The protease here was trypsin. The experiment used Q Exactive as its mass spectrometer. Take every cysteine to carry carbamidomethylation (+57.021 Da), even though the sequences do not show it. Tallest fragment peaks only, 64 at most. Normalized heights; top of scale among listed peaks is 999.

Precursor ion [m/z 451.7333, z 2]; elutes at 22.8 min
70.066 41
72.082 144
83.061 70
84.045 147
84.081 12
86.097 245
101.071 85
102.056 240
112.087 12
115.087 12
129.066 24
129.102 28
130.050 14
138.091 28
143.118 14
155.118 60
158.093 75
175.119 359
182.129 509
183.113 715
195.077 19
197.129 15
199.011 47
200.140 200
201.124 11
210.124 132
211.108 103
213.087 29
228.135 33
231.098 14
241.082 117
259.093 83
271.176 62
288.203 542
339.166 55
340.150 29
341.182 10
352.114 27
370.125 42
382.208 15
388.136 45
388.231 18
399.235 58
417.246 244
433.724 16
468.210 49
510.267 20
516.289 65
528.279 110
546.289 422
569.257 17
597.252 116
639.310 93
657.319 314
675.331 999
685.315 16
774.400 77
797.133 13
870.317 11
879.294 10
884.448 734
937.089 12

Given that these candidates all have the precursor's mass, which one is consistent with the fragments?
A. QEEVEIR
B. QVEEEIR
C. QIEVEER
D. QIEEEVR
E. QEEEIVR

Option B: QVEEEIR.

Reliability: 99%
Peak assignments:
675.331: y5
288.203: y2
546.289: y4
175.119: y1
657.319: y5-H2O
86.097: imm(L/I)
417.246: y3
102.056: imm(E)
200.140: a2
84.045: imm(E-H2O)
72.082: imm(V)
210.124: b2-H2O
241.082: int. EE-H2O
597.252: b5-H2O
528.279: y4-H2O
211.108: b2-NH3
101.071: a1
259.093: int. EE
774.400: y6
158.093: y1-NH3
271.176: y2-NH3
399.235: y3-H2O
339.166: b3-H2O
468.210: b4-H2O
388.136: int. EEE
370.125: int. EEE-H2O
228.135: b2
340.150: b3-NH3
231.098: int. EE-CO
112.087: imm(R-NH3)